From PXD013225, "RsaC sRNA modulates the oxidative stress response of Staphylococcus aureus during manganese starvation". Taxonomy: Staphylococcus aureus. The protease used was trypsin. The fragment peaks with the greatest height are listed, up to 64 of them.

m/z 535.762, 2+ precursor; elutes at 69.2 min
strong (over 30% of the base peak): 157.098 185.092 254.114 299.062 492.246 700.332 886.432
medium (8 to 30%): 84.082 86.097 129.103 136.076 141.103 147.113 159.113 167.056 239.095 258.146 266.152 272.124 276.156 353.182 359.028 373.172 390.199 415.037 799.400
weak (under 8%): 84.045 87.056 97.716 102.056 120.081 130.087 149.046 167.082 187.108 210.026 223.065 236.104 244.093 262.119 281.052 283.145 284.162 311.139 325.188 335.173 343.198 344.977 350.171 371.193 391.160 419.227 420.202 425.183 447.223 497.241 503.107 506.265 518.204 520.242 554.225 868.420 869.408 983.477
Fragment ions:
  84.045 imm(E-18)
  84.082 imm(K-17)
  87.056 imm(N)
  102.056 imm(E)
  120.081 imm(F)
  129.103 y1-18
  130.087 y1-17
  136.076 imm(Y)
  147.113 y1
  157.098 a2
  159.113 internal-SV-28
  167.082 b2-18
  185.092 b2
  187.108 internal-SV
  244.093 internal-NE
  254.114 b3-18
  258.146 y2-18
  262.119 internal-FN
  266.152 internal-PSV-18
  272.124 b3
  276.156 y2
  283.145 internal-YF-28
  284.162 internal-PSV
  311.139 internal-YF
  343.198 a4
  350.171 internal-SVY
  353.182 b4-18
  371.193 b4
  373.172 y3-17
  390.199 y3
  391.160 internal-FNE
  425.183 internal-YFN
  447.223 internal-PSVY
  492.246 y8^2
  497.241 internal-SVYF
  520.242 y4-17
  554.225 internal-YFNE
  700.332 y5
  799.400 y6
  868.420 y7-18
  869.408 y7-17
  886.432 y7
  983.477 y8
Interpretation: SPSVYFNEK 0.99
Mods: none
Molecular formula: C49H71N11O16
Matched intensity: 76%
Bond coverage: 7 of 8
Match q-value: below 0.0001
From protein: DNA-directed RNA polymerase subunit beta (rpoB, Q932F8)
Location: 141-149
Taxon: Staphylococcus aureus
Observed mass: 1069.509 Da
Order not fixed by the main ion series: Y5-F6